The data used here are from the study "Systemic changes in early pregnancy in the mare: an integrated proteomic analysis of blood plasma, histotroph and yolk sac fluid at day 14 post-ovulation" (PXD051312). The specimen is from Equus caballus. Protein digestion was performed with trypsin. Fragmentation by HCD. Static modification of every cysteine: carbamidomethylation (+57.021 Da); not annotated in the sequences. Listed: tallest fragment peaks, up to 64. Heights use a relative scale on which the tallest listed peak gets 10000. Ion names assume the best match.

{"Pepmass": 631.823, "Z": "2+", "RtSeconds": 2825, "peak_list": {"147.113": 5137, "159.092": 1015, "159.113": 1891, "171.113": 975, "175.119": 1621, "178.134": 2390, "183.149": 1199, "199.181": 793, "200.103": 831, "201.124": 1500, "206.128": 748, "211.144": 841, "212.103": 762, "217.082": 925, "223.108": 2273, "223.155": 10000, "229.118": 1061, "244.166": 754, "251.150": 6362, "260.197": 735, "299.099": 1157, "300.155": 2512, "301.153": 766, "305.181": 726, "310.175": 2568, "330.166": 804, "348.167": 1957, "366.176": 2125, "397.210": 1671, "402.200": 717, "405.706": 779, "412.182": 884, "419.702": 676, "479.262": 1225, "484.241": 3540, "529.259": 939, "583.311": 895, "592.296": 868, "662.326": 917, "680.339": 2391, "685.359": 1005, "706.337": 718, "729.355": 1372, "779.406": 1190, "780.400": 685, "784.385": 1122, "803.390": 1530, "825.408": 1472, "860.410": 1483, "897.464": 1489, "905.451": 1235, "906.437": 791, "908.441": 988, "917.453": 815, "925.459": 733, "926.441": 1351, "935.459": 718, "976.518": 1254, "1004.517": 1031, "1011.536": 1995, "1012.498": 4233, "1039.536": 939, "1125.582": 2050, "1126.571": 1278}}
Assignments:
mz,ion
147.11,y1 +K
310.18,y2 +Y
397.21,y3 +S
484.24,y4 +S
583.31,y5 +V
784.39,y7 +SN
897.46,y8 +L
1012.50,y9 +D
1125.58,y10 +L
251.15,b2 +HL
366.18,b3 +D
479.26,b4 +L
680.34,b6 +SN
779.41,b7 +V
348.17,b3-H2O
662.33,b6-H2O
935.46,b9-H2O
223.16,a2
201.12,internal-LS
229.12,internal-LD
301.15,internal-SNV
Plausible peptides: {"HLDLSNVSSYK": 0.99}
Mods: none
Elemental formula: C55H87N15O19
Calculated monoisotopic mass: 1261.6303 Da
Matched intensity: 52%
Backbone bonds with an ion: 9 of 10
From protein: Protein kinase C and casein kinase substrate in neurons 2 (PACSIN2, A0A9L0T362)
Order taken from the database: S5-N6